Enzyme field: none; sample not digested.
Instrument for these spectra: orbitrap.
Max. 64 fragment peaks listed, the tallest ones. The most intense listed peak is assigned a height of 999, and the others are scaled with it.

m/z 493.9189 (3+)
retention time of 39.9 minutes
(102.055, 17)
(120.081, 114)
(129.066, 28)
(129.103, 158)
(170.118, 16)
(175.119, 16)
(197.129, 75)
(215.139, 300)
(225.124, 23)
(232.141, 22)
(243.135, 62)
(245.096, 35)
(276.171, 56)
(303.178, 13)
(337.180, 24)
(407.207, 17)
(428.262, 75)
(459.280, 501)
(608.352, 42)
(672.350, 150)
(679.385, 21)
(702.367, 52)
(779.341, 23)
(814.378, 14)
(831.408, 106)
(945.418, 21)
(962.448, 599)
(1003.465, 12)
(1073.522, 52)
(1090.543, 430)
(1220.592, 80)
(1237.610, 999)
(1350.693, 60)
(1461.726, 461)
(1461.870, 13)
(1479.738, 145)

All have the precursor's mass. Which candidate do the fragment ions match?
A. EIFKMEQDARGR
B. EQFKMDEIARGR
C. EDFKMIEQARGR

A
Matched ions (b and y): 10 for A, 5 for B and 4 for C.

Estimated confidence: 0.99
Annotation: 175.12 y1 +R | 232.14 y2 +G | 459.28 y4 +AR | 702.37 y6 +QD | 831.41 y7 +E | 962.45 y8 +M | 1090.54 y9 +K | 1237.61 y10 +F | 1350.69 y11 +I | 243.14 b2 +EI | 814.38 y7-NH3 | 407.21 y7-H2O²⁺ | 945.42 y8-NH3 | 1073.52 y9-NH3 | 1220.59 y10-NH3 | 225.12 b2-H2O | 1003.47 b8-H2O | 102.06 a1 | 215.14 a2 | 1479.74 precursor | 276.17 FK internal | 120.08 imm. F